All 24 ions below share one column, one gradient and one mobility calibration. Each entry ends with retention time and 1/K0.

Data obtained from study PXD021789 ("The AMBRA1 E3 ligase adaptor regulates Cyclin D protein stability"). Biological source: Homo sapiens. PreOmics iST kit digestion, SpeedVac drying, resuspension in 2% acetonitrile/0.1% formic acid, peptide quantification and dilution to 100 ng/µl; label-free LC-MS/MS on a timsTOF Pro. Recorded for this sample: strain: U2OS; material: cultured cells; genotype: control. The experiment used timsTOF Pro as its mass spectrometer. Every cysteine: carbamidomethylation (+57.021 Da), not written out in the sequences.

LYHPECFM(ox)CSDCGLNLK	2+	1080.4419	18.6	1.213
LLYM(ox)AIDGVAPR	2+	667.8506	20.5	0.979
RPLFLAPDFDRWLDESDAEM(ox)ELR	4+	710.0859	31.1	0.949
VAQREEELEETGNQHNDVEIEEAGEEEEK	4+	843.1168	13.8	1.033
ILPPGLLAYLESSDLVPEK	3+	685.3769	37.3	1.003
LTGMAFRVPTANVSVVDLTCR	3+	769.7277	27.4	0.920
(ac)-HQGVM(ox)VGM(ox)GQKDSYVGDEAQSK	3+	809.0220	12.0	0.955
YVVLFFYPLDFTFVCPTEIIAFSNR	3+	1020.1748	47.0	1.138
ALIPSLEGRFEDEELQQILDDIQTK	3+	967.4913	37.4	1.034
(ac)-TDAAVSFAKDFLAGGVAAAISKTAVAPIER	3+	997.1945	42.0	1.248
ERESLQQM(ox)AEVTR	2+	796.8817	7.7	1.026
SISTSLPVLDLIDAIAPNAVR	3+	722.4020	42.9	0.965
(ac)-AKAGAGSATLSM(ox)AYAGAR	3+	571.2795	15.4	0.860
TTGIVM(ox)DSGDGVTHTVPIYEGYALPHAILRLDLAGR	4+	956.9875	30.6	1.188
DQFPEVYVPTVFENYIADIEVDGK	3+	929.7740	41.0	1.046
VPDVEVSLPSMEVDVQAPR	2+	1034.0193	27.1	1.210
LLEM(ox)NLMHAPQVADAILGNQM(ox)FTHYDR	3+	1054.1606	28.8	1.245
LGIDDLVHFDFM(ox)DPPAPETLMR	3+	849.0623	35.4	0.956
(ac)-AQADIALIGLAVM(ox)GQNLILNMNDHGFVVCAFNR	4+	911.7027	47.0	1.126
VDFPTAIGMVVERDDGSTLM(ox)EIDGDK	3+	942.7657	30.3	1.001
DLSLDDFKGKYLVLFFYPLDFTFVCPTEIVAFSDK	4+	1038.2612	46.9	1.025
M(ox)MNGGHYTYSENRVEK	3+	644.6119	6.7	0.904
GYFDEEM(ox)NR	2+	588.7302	9.8	0.912
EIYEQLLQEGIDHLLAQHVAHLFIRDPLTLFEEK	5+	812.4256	42.5	1.039